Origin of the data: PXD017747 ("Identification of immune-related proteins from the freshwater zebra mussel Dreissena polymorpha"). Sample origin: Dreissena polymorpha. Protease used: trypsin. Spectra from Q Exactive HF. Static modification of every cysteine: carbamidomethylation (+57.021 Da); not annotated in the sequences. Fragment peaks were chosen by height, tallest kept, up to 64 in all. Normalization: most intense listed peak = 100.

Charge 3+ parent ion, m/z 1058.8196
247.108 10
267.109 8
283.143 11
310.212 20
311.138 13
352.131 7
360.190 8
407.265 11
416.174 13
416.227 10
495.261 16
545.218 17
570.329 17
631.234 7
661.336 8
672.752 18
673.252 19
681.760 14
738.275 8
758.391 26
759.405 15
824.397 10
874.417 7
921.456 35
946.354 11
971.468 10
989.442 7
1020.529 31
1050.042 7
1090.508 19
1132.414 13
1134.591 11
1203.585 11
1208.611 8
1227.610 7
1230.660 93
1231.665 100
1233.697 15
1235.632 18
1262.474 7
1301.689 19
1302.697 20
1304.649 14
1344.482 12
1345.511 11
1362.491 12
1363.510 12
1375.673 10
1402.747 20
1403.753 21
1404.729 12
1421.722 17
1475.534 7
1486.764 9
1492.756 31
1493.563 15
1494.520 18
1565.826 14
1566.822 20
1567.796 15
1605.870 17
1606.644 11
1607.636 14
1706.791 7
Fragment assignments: y3 +FLK = 407.27; y4 +Y = 570.33; y6 +GM = 758.39; y7 +Y = 921.46; y8 +V = 1020.53; y10 +PI = 1230.66; y11 +A = 1301.69; y12 +T = 1402.75; int(PQG) = 283.14; int(PIV) = 310.21; int(YGM) = 352.13; int(PIVYGM) = 661.34; y10 isotope = 1231.67; y11 isotope = 1302.70; y12 isotope = 1403.75
Possible sequences:
#1 MFNDPQGCGEQTMIYTAPIVYGMYFLK: high
Precursor error: -0.0 ppm; Bond coverage: 8 of 26
Looks chimeric with: FYVNSEATLTDTELDGSPR [z=2] - b2 = 311.14; y4 = 416.23; y10 = 1090.51; y11 = 1203.59; y13 = 1375.67